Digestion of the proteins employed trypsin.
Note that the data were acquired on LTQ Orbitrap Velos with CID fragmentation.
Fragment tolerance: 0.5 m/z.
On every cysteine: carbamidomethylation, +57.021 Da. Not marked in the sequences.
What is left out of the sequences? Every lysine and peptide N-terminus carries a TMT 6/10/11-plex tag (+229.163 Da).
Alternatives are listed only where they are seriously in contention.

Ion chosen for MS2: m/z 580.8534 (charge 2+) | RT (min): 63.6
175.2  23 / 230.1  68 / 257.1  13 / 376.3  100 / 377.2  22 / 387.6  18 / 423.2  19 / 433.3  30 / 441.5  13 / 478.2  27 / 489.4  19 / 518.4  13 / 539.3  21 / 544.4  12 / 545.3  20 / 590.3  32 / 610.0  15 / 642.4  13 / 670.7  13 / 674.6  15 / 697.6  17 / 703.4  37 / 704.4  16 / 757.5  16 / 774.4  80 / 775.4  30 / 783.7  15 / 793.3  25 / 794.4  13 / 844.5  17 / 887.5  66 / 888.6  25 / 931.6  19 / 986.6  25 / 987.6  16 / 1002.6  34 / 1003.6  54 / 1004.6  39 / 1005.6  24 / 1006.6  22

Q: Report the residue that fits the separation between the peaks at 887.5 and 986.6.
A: Gap 99.1: valine (V), residue mass 99.1.

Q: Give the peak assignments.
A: 175.2: y1 | 230.1: y4++ | 757.5: y6 | 844.5: y7 | 590.3: b3 | 703.4: b4 | 774.4: b5 | 887.5: b6 | 986.6: b7 | 257.1: y2-NH3 | 376.3: a2 | 704.4: b4 isotope | 775.4: b5 isotope | 888.6: b6 isotope | 987.6: b7 isotope

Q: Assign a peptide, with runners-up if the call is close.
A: SSWIALVR (0.99)

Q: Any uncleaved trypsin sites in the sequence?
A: No, none.

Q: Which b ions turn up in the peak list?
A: b3, b4, b5, b6 and b7.